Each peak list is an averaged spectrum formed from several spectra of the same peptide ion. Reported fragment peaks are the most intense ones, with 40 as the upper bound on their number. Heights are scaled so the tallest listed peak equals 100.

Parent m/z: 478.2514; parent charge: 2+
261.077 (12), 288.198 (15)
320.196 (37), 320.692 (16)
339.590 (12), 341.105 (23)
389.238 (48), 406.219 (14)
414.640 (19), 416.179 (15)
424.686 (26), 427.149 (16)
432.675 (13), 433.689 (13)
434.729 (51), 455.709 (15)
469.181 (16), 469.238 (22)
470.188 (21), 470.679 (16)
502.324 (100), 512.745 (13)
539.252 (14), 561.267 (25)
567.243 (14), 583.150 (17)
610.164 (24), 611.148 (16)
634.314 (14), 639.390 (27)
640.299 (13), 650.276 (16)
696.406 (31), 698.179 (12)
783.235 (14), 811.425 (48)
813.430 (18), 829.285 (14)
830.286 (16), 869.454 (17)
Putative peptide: SGN[Deamidated]GHLTLR - 99%
Modifications: deamidation on N3; Chemical formula: C39H66N14O14; Intensity explained: 51%; Bond coverage: 7 of 8
What each peak is: y2 at 288.198; y3 at 389.238; y4 at 502.324; y5 at 639.390; y5(2+) at 320.196; y6 at 696.406; y7 at 811.425; y7(2+) at 406.219; y8(2+) at 434.729; b6 at 567.243; b7-H2O at 650.276; a6 at 539.252; p-H2O(2+) at 469.238; y5(2+) 13C at 320.692

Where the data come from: Species: Zea mays. Fragment ions were generated by CID.